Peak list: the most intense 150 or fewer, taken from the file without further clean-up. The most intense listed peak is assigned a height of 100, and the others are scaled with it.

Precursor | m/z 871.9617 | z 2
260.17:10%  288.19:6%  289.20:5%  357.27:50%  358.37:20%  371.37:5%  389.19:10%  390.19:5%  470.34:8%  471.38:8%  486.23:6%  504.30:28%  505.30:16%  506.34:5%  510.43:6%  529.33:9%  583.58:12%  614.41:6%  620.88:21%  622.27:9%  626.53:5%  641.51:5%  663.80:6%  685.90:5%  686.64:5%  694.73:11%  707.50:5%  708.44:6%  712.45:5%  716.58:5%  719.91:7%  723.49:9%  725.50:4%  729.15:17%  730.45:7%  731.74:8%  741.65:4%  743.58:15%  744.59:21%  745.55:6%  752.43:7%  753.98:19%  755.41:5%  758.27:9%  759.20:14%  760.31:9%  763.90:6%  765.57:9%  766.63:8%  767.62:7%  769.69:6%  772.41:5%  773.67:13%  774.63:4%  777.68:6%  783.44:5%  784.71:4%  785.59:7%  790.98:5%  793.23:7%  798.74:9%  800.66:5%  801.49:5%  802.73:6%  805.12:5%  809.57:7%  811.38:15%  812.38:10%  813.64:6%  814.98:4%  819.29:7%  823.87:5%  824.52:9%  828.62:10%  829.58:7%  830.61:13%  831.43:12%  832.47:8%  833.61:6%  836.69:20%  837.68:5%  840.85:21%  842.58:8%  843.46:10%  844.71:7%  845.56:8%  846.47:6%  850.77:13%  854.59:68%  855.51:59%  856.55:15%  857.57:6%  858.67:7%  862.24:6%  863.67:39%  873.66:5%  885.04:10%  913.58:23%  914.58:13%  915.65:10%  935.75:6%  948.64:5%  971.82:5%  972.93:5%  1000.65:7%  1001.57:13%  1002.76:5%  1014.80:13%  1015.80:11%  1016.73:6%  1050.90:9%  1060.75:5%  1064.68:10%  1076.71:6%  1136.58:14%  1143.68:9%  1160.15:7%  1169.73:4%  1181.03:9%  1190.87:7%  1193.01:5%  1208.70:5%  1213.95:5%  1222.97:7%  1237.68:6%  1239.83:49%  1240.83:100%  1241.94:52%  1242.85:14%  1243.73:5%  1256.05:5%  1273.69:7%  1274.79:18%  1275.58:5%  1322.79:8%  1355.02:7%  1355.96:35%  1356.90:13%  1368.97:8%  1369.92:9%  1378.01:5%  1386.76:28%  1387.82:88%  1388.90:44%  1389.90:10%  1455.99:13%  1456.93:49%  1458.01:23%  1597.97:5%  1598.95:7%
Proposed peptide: C[Propionamide]ITDPQTGLC[Carbamidomethyl]LLPLK
Certainty: moderate
Not ruled out: nothing close
Precursor neutral mass: 1741.909 Da
Marked peaks: 357.27 y3, 1239.83 y11, 504.30 b4, 1386.76 b12, 913.58 y8, 729.15 b6, 743.58 y6, 1455.99 y13, 1014.80 y9, 914.58 y8 M+1, 583.58 y5, 260.17 y2 or a2, 389.19 b3, 470.34 y4, 1000.65 b9, 1273.69 b11, 288.19 b2, 486.23 b4-H2O, 712.45 b6-NH3, 725.50 y6-H2O

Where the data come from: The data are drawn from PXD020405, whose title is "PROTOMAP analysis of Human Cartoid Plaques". The sample is from Homo sapiens. Conditions of this sample: material: carotid atherosclerotic plaque tissue; clinical group: carotid atherosclerosis; method: SDS-PAGE in-gel tryptic digest, label-free LC-MS/MS; fraction: gel band 2. The peptides result from digestion with trypsin. Acquired with CID fragmentation. MS2 resolution: low (0.5 m/z tolerance).